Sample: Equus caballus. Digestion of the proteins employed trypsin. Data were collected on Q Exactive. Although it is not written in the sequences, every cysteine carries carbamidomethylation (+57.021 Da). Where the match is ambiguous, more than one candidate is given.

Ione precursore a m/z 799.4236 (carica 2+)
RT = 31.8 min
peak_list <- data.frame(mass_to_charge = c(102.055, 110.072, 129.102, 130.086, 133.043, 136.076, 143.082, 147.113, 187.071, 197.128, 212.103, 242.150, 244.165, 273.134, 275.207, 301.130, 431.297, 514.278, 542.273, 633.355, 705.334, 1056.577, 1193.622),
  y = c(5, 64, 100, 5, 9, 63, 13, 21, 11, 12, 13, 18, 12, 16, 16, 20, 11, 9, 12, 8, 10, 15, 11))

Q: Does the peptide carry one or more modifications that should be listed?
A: The answer is no.

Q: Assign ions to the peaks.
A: 147.113 [y1 +K], 275.207 [y2 +K], 431.297 [y4 +GV], 633.355 [y6 +SD], 1056.577 [y9 +YFI], 1193.622 [y10 +H], 143.082 [b2 +AA], 242.150 [b3 +V], 542.273 [b5 +YH], 705.334 [b6 +Y], 129.102 [y1-H2O], 130.086 [y1-NH3], 514.278 [a5], 273.134 [internal YH-CO], 301.130 [internal YH], 110.072 [imm(H)], 136.076 [imm(Y)]

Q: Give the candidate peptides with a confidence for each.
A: AAVYHYFISDGVKK
ID confidence: 0.99
Other possibilities: n/a

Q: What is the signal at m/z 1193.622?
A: The ion y10 accounts for m/z 1193.622: the last 10 residues (HYFISDGVKK), charge 1+.